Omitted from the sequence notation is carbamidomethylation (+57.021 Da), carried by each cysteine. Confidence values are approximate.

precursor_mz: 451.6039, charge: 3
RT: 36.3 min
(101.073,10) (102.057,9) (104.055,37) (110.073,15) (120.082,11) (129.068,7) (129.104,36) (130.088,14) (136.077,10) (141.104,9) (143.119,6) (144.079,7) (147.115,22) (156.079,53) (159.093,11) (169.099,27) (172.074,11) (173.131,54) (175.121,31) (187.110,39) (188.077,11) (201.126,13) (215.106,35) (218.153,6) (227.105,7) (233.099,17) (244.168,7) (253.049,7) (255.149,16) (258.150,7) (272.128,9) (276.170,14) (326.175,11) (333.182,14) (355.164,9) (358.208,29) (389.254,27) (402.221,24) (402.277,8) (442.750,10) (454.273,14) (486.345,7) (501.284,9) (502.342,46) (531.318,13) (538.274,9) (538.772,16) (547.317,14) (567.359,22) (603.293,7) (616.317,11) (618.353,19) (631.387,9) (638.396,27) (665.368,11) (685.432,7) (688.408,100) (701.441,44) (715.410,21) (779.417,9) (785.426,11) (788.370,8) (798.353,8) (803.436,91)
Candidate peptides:
1. KPEVLAPAGTLEK (confidence 99%)
Elemental formula: C61H105N15O19
Calculated monoisotopic mass: 1351.7711 Da
Error: +13.8 ppm
Bond coverage: 6 of 12
Precursor neutral mass: 1351.790 Da
Residues whose order the peaks leave open: K1-V4, G9-E12
What each peak is:
y1 147.115
y5 547.317
y6 618.353
y7 715.410
y7++ 358.208
b4 454.273
b5 567.359
b6 638.396
y1-H2O 129.104
y1-NH3 130.088
y2-H2O 258.150
b3-H2O++ 169.099
immonium E 102.057
Probable second peptide in the scan: VDGELLTR, 2+, precursor 451.76. Ions: y1 175.121, b2 215.106, b3 272.128, y2 276.170, y3 389.254, y4 502.342, y5 631.387, y6 688.408, y7 803.436

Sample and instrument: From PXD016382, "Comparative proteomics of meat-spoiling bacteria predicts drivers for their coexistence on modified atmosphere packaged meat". Experimental condition: material: bacterial cells; medium: meat simulation medium; time: exponential growth phase. Protease used: trypsin. Mass spectrometer Q Exactive HF-X, fragmentation HCD.